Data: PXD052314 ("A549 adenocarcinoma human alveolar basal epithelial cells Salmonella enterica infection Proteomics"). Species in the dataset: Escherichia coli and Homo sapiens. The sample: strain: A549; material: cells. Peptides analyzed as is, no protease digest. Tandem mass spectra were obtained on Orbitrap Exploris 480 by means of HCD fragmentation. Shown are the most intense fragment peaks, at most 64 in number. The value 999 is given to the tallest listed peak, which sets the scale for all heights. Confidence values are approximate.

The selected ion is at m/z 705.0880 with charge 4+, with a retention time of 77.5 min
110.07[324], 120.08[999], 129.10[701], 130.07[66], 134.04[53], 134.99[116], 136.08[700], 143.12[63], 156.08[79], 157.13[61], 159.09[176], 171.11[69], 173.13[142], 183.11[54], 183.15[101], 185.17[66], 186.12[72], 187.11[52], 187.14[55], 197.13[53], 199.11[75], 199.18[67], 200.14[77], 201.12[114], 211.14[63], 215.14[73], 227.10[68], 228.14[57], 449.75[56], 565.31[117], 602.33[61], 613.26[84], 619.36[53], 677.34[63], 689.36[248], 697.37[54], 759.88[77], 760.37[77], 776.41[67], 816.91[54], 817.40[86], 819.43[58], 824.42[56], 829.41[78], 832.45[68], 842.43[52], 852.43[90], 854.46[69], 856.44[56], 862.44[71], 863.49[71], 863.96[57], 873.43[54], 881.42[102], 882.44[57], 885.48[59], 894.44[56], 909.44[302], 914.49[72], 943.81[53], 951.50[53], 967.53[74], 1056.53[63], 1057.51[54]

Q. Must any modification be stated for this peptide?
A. No, nothing to report.

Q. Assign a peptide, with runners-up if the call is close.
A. NDHFVKLISWYDNEFGYSNRVVD, 99%

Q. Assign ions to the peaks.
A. immonium F 120.08, immonium Y 136.08, immonium H 110.07, y8 909.44, y6 689.36, immonium W 159.09, internal-IS-CO 173.13, internal-IS 201.12, b14^2+ 881.42, y7 852.43, b5 613.26, b12^2+ 759.88, b8 967.53, b7 854.46, y9 1056.53, y5 602.33, internal-IS-H2O 183.11, b13^2+ 816.91, y1 134.04

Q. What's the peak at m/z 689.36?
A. m/z 689.36 = y6; the last 6 residues (SNRVVD), charge 1+.

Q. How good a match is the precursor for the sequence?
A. Theory gives m/z 705.0871; the error is then +1.2 ppm.

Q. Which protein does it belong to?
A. Glyceraldehyde-3-phosphate dehydrogenase (GAPDH, P04406, Homo sapiens), residues 304 to 326.